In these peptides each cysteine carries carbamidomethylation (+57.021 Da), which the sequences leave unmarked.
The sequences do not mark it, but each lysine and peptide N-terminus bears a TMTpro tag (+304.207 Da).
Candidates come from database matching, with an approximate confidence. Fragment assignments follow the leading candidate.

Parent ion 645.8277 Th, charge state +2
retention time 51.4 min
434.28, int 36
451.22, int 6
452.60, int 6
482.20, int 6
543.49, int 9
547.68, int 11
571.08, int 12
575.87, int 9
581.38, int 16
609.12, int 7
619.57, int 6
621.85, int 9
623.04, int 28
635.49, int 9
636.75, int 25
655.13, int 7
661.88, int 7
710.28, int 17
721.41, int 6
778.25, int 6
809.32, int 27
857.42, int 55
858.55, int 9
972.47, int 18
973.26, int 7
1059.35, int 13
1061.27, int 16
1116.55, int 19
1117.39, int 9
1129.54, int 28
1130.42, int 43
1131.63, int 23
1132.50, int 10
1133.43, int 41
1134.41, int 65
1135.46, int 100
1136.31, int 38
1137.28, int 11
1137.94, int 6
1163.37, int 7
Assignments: 482.20 is y4; 710.28 is y6 +PM; 857.42 is y7 +F; 434.28 is b1 +E; 581.38 is b2 +F; 809.32 is b4 +PM; 972.47 is b5 +Y; 1116.55 is b7 +SG; 636.75 is p-H2O²⁺; 858.55 is y7 isotope; 1117.39 is b7 isotope
Leading candidate: EFPMYSGR - 99%
Modifications: only the fixed ones
Chemical formula: C52[13C]7H88N12[15N]2O16S
Theoretical neutral mass: 1289.6399 Da
Cleavages seen: 5 of 7
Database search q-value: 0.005
Protein match: All-trans-retinol 13,14-reductase (Retsat, Q64FW2)
Location: 165-172
Species: Mus musculus

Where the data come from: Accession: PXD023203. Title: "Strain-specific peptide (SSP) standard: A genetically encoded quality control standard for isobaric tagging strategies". The sample originates from Mus musculus. The sample: material: liver; mixed channels: liver from 8 mouse strains (129S1/SvImJ, A/J, C57BL/6J, CAST/EiJ, NOD/ShiLtJ, NZO/HlLtJ, PWK/PhJ, WSB/EiJ). Proteolysis: trypsin. Which instrument and fragmentation? Orbitrap Eclipse and CID. Low-resolution MS/MS; allow 0.5 m/z on fragment masses.